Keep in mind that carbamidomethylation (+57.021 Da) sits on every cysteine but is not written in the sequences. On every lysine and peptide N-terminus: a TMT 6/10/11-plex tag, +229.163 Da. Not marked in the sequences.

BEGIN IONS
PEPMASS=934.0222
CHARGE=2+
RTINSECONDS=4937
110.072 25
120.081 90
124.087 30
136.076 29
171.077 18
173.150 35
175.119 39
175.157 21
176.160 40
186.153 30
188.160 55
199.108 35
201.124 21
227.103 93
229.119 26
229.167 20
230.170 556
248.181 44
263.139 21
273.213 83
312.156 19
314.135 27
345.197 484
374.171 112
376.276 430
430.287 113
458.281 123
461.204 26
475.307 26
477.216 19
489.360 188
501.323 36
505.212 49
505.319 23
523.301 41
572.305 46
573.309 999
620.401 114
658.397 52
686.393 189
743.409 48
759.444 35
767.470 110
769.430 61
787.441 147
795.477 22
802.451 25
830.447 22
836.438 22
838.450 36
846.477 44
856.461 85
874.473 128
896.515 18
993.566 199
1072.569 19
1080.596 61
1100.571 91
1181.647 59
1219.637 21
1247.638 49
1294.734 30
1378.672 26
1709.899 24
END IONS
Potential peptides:
#1 DIDITSPEFMIK (very strong)
Modifications: only the fixed ones
Calculated monoisotopic mass: 1866.0214 Da
Precursor error: +4.5 ppm
Intensity explained: 85%
Bond coverage: 11 of 11
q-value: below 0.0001
From protein: AHNAK nucleoprotein (Ahnak, E9Q616)
Protein positions: 173-184
Taxon: Mus musculus
Precursor neutral mass: 1866.030 Da
Residues whose order the peaks leave open: none
Interpreted peaks:
immonium F 120.081
internal PE-CO 199.108
internal ID-CO 201.124
internal PE 227.103
internal ID 229.119
intact tag 230.170
internal SPE 314.135
b1 345.197
internal PEF 374.171
y1 376.276
a2 430.287
b2 458.281
internal SPEF 461.204
y2 489.360
internal PEFM 505.212
b3 573.309
y3 620.401
a4 658.397
b4 686.393
a5 759.444
y4 767.470
b5-H2O 769.430
b5 787.441
a6 846.477
b6-H2O 856.461
b6 874.473
y5 896.515
y6 993.566
a8 1072.569
y7 1080.596
b8 1100.571
y8 1181.647
a9 1219.637
b9 1247.638
y9 1294.734
b10 1378.672

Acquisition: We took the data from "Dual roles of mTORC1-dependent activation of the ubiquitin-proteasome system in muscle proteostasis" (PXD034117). Derived from Mus musculus. Recorded for this sample: material: skeletal muscle. Digest: trypsin. The data come from Q Exactive HF.